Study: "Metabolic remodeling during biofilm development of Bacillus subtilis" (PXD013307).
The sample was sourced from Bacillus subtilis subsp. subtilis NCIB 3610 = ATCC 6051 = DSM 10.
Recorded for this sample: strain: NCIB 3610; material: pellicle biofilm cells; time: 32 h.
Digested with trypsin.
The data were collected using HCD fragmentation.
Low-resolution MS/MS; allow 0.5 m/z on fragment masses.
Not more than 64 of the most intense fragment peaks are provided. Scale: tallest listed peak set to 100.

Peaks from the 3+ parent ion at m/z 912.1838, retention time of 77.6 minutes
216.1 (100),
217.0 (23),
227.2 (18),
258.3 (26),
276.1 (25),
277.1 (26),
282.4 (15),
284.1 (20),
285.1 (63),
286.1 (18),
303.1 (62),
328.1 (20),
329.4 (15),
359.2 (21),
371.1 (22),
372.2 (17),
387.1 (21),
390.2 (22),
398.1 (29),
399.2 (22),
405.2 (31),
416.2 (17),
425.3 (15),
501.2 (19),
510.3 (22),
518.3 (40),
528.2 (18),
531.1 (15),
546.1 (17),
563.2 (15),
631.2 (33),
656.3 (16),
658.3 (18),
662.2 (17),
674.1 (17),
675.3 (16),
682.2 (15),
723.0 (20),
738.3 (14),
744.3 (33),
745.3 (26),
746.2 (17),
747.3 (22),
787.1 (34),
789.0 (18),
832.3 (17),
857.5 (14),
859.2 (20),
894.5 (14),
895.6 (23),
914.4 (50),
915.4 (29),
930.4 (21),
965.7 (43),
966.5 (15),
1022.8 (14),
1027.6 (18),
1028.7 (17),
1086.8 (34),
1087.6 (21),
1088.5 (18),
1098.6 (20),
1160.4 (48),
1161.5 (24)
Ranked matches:
1. TNSLFELASLSKPFTALGIILLEEK | 99%
Chemical formula: C127H208N28O38
Monoisotopic mass: 2733.5204 Da
Explained intensity: 50%
Bond coverage: 15 of 24
Protein: Penicillin-binding protein 4* (pbpE, P32959)
Species: Bacillus subtilis
Neutral mass: 2733.530 Da
Labelled peaks:
m/z 216.1: b2
m/z 276.1: y2
m/z 285.1: b3-H2O
m/z 303.1: b3
m/z 387.1: y3-H2O
m/z 398.1: b4-H2O
m/z 405.2: y3
m/z 416.2: b4
m/z 518.3: y4
m/z 546.1: b5-NH3
m/z 563.2: b5
m/z 631.2: y5
m/z 674.1: y12^2
m/z 744.3: y6
m/z 857.5: y7
m/z 914.4: y8
m/z 915.4: y8 M+1
m/z 930.4: y17^2 or b18-H2O^2
m/z 965.7: y18^2
m/z 1027.6: y9
m/z 1086.8: y20^2
m/z 1098.6: y10
m/z 1160.4: y21^2